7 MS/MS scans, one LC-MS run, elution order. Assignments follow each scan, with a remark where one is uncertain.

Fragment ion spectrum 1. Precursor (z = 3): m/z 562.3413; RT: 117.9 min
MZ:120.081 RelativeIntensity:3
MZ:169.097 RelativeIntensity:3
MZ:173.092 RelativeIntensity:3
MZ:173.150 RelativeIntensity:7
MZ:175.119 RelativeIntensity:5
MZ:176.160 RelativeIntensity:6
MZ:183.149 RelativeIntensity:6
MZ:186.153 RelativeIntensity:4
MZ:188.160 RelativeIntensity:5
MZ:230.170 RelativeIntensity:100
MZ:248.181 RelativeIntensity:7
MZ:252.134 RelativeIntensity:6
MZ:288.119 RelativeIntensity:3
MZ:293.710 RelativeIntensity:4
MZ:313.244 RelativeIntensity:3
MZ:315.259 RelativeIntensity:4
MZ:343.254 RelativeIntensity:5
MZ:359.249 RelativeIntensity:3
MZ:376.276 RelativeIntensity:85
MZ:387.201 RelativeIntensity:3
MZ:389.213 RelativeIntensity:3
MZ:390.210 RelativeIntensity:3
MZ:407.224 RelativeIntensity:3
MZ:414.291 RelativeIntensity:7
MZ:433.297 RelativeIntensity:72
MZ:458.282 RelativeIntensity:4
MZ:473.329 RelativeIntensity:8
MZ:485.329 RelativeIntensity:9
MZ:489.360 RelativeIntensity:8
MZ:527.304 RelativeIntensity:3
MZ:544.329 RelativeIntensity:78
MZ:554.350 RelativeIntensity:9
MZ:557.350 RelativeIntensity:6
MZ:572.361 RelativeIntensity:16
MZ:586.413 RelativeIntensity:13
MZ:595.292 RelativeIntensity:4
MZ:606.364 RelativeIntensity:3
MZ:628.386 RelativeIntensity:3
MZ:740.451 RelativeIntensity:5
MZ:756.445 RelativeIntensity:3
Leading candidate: [TMT6plex]-LAASPATADAPIK[TMT6plex] as its M+1 isotope
Match confidence: 99%
Competing matches: n/a
Fragment annotation: 230.170 is cleaved tag, 288.119 is internal-TAD, 293.710 is y3^2, 315.259 is a1, 343.254 is b1, 359.249 is y1-NH3, 376.276 is y1, 414.291 is b2, 485.329 is b3, 489.360 is y2, 554.350 is b4-H2O, 572.361 is b4, 586.413 is y3, 740.451 is b6

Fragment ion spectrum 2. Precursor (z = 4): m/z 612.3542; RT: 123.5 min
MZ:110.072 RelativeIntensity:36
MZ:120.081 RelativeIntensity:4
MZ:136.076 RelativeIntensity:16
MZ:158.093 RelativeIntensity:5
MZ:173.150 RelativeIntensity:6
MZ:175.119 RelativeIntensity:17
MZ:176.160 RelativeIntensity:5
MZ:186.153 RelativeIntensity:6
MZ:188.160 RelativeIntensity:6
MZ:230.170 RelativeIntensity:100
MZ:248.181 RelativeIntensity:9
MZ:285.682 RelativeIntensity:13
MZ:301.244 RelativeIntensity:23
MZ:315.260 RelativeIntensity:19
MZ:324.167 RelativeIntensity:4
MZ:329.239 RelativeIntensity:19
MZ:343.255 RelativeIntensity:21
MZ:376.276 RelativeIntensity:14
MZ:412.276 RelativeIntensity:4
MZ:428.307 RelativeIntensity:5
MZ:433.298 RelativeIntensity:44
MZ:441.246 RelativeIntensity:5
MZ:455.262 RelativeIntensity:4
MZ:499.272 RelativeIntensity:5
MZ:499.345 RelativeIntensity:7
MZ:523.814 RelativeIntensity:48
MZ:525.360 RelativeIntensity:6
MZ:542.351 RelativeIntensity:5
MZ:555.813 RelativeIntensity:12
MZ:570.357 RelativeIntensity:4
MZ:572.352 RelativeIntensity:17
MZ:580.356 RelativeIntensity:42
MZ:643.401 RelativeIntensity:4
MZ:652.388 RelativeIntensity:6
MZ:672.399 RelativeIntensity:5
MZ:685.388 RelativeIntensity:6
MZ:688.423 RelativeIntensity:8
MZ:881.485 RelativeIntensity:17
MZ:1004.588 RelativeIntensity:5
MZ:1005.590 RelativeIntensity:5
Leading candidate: [TMT6plex]-VVNTVYQVM[Oxidation]PGVLTEHGK[TMT6plex] as its M+1 isotope
Match confidence: 40%
Competing matches: [TMT6plex]-VVNTVYQVMP[Oxidation]GVLTEHGK[TMT6plex] as its M+1 isotope (10%); something unlisted (50%)
The doubt is over which residue is modified.
Fragment annotation, assuming the first: 110.072 is Imm-H, 136.076 is Imm-Y, 230.170 is cleaved tag, 285.682 is y3^2, 301.244 is a1, 329.239 is b1, 376.276 is y1, 428.307 is b2, 433.298 is y2, 542.351 is b3, 570.357 is y3, 643.401 is b4

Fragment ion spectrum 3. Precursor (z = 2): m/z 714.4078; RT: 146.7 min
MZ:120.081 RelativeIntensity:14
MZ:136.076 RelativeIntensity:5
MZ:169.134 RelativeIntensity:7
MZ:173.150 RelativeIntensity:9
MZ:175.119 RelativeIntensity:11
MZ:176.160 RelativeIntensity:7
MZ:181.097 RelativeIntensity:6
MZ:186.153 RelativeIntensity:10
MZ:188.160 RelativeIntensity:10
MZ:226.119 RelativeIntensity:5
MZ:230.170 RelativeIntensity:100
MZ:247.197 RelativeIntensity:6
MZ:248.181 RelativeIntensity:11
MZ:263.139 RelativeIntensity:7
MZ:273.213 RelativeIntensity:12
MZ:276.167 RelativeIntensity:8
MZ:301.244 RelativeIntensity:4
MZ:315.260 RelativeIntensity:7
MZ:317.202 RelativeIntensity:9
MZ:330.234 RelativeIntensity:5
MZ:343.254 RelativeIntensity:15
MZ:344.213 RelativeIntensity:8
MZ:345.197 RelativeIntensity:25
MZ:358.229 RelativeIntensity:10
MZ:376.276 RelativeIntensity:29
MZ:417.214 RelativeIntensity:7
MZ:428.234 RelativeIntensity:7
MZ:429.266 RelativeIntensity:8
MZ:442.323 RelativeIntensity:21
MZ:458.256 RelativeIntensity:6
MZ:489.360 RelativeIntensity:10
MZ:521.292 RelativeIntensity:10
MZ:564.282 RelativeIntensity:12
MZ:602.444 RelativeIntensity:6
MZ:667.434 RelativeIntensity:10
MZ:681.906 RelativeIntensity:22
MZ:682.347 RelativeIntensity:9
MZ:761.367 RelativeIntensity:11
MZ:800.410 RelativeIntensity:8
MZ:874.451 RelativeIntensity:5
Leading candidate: [TMT6plex]-DM[Oxidation]FGEILK[TMT6plex] as its M+1 isotope
Match confidence: 99%
Competing matches: n/a
Fragment annotation: 120.081 is Imm-F, 230.170 is cleaved tag, 317.202 is a1, 345.197 is b1, 376.276 is y1, 428.234 is b2-CH4SO, 489.360 is y2, 602.444 is y3, 681.906 is precursor-CH4SO^2, 761.367 is b5-CH4SO, 874.451 is b6-CH4SO

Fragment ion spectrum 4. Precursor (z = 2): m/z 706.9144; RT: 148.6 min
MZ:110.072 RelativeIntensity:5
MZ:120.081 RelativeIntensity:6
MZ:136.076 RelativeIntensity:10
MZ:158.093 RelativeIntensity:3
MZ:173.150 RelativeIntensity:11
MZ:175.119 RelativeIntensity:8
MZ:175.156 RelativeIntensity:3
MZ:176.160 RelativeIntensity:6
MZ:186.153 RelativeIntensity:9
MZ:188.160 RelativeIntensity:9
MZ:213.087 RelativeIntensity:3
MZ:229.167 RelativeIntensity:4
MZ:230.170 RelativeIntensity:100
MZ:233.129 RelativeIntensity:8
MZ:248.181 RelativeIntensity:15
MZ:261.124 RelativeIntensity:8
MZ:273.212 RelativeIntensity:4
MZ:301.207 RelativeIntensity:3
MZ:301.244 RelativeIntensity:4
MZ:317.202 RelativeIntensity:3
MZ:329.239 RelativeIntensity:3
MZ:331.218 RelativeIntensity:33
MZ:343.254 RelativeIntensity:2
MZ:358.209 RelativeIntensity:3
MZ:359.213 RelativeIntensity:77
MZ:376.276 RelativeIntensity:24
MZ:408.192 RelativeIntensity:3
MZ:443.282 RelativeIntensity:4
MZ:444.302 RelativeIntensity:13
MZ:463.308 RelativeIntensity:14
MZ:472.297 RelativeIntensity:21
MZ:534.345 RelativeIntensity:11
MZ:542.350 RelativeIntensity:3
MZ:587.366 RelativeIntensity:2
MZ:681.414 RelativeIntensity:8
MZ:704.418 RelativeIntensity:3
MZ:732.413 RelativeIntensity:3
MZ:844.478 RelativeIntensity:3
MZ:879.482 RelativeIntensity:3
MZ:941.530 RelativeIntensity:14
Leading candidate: [TMT6plex]-ELPYFASK[TMT6plex]
Match confidence: 99%
Competing matches: n/a
Fragment annotation: 120.081 is Imm-F, 136.076 is Imm-Y, 230.170 is cleaved tag, 233.129 is internal-PY-CO, 261.124 is internal-PY, 331.218 is a1, 359.213 is b1, 376.276 is y1, 408.192 is internal-PYF, 444.302 is a2, 463.308 is y2, 472.297 is b2, 534.345 is y3, 681.414 is y4, 704.418 is a4, 732.413 is b4, 844.478 is y5, 879.482 is b5, 941.530 is y6

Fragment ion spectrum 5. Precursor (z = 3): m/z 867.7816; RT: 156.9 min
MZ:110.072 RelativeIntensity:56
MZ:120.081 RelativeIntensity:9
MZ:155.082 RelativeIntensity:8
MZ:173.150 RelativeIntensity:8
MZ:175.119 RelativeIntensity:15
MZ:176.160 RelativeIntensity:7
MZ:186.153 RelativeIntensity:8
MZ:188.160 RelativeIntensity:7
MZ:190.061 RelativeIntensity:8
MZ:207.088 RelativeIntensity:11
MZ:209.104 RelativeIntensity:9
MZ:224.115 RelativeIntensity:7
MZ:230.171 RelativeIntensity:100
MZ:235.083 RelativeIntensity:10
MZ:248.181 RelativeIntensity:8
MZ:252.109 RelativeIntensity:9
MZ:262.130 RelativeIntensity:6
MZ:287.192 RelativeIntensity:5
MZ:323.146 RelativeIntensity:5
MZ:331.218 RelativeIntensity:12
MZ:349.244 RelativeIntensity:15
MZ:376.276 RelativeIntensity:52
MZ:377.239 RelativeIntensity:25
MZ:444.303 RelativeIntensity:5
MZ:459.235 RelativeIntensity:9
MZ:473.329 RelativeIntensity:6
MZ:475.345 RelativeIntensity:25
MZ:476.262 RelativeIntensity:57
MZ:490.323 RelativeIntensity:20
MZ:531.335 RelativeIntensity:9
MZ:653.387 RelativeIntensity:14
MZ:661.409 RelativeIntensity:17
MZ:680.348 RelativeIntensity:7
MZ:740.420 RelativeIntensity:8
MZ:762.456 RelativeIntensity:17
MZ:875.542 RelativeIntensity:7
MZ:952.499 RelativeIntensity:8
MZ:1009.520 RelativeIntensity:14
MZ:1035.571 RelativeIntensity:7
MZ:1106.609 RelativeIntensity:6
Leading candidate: [TMT6plex]-FLYSM[Oxidation]EGVNHAAC[Carbamidomethyl]LTGEVK[TMT6plex] as its M+1 isotope
Match confidence: 95%
Competing matches: n/a
Fragment annotation: 110.072 is Imm-H, 120.081 is Imm-F, 209.104 is internal-HA, 224.115 is internal-NH-CO, 230.171 is cleaved tag, 252.109 is internal-NH, 323.146 is internal-NHA, 349.244 is a1, 376.276 is y1, 377.239 is b1, 475.345 is y2, 490.323 is b2, 653.387 is b3, 661.409 is y4, 740.420 is b4, 762.456 is y5, 875.542 is y6, 952.499 is b6-CH4SO, 1009.520 is b7-CH4SO, 1035.571 is y7, 1106.609 is y8

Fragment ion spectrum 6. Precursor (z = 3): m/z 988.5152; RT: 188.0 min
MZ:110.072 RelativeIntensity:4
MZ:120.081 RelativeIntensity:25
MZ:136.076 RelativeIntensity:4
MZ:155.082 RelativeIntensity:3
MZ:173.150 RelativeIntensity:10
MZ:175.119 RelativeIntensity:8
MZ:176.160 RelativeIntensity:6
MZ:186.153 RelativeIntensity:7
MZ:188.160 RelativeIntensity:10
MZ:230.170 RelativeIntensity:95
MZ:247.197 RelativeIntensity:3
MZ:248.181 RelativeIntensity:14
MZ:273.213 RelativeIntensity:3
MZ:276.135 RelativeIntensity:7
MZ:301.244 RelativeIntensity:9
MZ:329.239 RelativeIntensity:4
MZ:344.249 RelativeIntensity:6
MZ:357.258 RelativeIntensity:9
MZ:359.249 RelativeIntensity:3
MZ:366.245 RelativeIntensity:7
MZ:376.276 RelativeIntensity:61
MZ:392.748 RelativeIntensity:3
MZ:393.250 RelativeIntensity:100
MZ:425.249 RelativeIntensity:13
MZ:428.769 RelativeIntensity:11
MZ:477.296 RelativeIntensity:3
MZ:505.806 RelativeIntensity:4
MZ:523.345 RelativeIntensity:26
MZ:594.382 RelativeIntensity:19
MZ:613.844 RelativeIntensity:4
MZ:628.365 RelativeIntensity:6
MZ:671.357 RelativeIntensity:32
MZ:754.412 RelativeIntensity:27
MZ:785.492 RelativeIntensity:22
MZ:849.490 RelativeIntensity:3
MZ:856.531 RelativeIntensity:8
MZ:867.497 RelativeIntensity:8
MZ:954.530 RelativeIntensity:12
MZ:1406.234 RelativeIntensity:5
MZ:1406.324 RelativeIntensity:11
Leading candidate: [TMT6plex]-M[Oxidation]K[TMT6plex]DAPGSEN[Deamidated]GTGLFQSIC[Carbamidomethyl]AFK[TMT6plex] as its M+1 isotope
Match confidence: 85%
Competing matches: something unlisted (15%)
Fragment annotation: 120.081 is Imm-F, 230.170 is cleaved tag, 359.249 is y1-NH3, 376.276 is y1, 425.249 is b3^2, 523.345 is y2, 594.382 is y3, 754.412 is y4, 785.492 is b3-CH4SO, 849.490 is b3, 856.531 is b4-CH4SO, 867.497 is y5, 954.530 is y6

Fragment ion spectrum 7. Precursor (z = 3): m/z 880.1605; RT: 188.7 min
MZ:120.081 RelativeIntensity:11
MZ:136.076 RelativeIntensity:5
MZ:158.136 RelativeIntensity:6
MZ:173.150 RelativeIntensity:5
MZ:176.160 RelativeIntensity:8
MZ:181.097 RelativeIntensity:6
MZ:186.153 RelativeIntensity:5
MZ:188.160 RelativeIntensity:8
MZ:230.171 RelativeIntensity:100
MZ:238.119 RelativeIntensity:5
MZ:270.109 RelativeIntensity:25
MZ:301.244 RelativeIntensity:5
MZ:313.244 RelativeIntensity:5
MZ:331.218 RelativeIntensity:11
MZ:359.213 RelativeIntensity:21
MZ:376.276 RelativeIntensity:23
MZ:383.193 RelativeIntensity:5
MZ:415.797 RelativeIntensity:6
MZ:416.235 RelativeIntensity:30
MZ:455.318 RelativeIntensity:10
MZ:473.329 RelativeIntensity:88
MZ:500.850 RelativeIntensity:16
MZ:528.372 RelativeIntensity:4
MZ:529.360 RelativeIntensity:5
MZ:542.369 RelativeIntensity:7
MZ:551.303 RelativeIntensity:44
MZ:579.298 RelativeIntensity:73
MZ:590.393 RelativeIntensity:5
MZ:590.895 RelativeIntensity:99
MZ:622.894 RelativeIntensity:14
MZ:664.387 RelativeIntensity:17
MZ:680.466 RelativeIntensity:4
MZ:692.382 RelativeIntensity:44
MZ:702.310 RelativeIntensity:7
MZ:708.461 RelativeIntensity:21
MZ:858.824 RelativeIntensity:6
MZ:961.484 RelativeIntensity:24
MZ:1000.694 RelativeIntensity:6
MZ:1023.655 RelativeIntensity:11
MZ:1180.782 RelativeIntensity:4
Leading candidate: [TMT6plex]-EGYLPGDLGFDPM[Oxidation]GLK[TMT6plex]PK[TMT6plex] as its M+1 isotope
Match confidence: 98%
Competing matches: n/a
Fragment annotation: 120.081 is Imm-F, 136.076 is Imm-Y, 230.171 is cleaved tag, 270.109 is internal-PGD, 331.218 is a1, 359.213 is b1, 376.276 is y1, 383.193 is internal-LPGD, 415.797 is y3^2, 416.235 is b2, 455.318 is y2-H2O, 473.329 is y2, 500.850 is y5^2, 528.372 is internal-GLK[TMT6plex], 551.303 is a3, 579.298 is b3, 590.895 is y7-CH4SO^2, 622.894 is y7^2, 664.387 is a4, 692.382 is b4, 961.484 is b7, 1000.694 is y5, 1180.782 is y7-CH4SO

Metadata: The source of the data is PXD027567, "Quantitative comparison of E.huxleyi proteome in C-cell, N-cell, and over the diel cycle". Sample origin: Emiliania huxleyi. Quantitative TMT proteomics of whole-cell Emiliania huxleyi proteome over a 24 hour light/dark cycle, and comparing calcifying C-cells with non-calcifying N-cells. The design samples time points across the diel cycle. For digestion, trypsin was used. Acquisition: HCD on Q Exactive HF.